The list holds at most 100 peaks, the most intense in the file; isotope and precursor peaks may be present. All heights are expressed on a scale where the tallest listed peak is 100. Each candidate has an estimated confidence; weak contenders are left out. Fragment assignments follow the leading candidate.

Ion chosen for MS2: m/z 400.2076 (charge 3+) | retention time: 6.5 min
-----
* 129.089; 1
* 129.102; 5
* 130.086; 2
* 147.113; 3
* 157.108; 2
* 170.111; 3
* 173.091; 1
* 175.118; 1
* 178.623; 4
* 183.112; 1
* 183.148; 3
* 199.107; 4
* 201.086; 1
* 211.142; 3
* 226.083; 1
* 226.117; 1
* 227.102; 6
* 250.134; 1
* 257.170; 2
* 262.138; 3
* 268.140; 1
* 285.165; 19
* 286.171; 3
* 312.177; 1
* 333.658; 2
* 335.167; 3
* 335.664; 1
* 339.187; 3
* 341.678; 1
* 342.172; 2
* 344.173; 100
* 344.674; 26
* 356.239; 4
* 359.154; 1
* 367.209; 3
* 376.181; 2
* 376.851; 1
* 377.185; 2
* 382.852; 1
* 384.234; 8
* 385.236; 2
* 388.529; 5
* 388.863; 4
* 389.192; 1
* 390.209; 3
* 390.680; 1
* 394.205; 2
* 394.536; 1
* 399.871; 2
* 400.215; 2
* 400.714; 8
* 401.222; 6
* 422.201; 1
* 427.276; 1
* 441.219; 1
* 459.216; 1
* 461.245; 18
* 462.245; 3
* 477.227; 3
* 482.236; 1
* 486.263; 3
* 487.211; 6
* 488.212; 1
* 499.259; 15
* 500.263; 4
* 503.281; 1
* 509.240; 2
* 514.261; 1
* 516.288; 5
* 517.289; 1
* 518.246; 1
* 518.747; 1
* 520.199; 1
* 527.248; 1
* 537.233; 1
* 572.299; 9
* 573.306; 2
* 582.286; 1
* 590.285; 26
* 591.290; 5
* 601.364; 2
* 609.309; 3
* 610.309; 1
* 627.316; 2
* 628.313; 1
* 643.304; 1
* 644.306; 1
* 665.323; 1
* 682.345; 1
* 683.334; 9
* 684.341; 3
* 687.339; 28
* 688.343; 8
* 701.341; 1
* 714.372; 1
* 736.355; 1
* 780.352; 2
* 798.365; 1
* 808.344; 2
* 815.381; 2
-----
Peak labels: 147.113 [y1 +K], 262.138 [y2 +D], 376.181 [y3 +N], 459.216 [y4 +T[Dehydrated]], 572.299 [y5 +L], 815.381 [y7 +DQ], 285.165 [b2 +RQ], 384.234 [b3 +V], 499.259 [b4 +D], 250.134 [b4^2], 627.316 [b5 +Q], 129.102 [y1-H2O], 130.086 [y1-NH3], 359.154 [y3-NH3], 682.345 [y6-H2O], 683.334 [y6-NH3], 341.678 [y6-H2O^2], 342.172 [y6-NH3^2], 798.365 [y7-NH3], 268.140 [b2-NH3], 367.209 [b3-NH3], 482.236 [b4-NH3], 609.309 [b5-H2O], 518.246 [b9-NH3^2], 257.170 [a2], 356.239 [a3], 394.205 [prec-H2O^3], 286.171 [b2 M+1], 385.236 [b3 M+1], 394.536 [prec-H2O^3 M+1], 500.263 [b4 M+1], 518.747 [b9-NH3^2 M+1], 573.306 [y5 M+1], 610.309 [b5-H2O M+1], 684.341 [y6-NH3 M+1]
Matches:
* RQVDQLT[Dehydrated]NDK, 0.70
* RQVDQLTND[Dehydrated]K, 0.10
Measured neutral mass: 1197.601 Da

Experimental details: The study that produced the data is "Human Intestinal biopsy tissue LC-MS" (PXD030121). Species of origin: Homo sapiens. Recorded for this sample: material: colon biopsy tissue; clinical group: severe ulcerative colitis; treatment: none (no infliximab history). Proteins were cut into peptides with trypsin. Peptides were fragmented with HCD and the spectra were recorded on Orbitrap Exploris 480.